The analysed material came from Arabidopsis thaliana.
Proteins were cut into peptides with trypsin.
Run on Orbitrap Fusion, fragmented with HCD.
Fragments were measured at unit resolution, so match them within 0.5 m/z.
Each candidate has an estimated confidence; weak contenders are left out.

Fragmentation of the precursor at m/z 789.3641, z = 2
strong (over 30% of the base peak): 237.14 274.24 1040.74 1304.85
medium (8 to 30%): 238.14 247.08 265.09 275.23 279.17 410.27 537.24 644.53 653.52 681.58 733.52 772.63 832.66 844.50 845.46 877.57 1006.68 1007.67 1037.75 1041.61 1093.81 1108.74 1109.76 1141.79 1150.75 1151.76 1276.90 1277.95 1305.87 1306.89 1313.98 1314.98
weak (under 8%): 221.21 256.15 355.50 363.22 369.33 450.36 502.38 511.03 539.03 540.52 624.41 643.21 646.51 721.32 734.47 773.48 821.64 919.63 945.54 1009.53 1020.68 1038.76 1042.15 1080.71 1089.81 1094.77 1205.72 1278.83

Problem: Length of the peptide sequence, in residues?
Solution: It has 16 residues.

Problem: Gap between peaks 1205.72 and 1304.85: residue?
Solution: The spacing of 99.13 matches valine (V), whose residue mass is 99.07.

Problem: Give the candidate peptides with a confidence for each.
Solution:
- YTYGSSSGPHAPVPSA, 0.99

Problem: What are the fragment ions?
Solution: 237.14 a2, 265.09 b2, 274.24 y3, 355.50 y4-H2O, 410.27 b3-H2O, 832.66 y9, 919.63 y10, 1006.68 y11, 1037.75 b10, 1038.76 b10 isotope, 1080.71 a11, 1093.81 y12, 1094.77 y12 isotope, 1108.74 b11, 1109.76 b11 isotope, 1150.75 y13, 1151.76 y13 isotope, 1205.72 b12, 1304.85 b13, 1305.87 b13 isotope, 1313.98 y14, 1314.98 y14 isotope

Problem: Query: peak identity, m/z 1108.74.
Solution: Assignment for m/z 1108.74: b11, i.e. the first 11 residues (YTYGSSSGPHA), charge 1+.

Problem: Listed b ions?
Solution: b2, b10, b11, b12 and b13.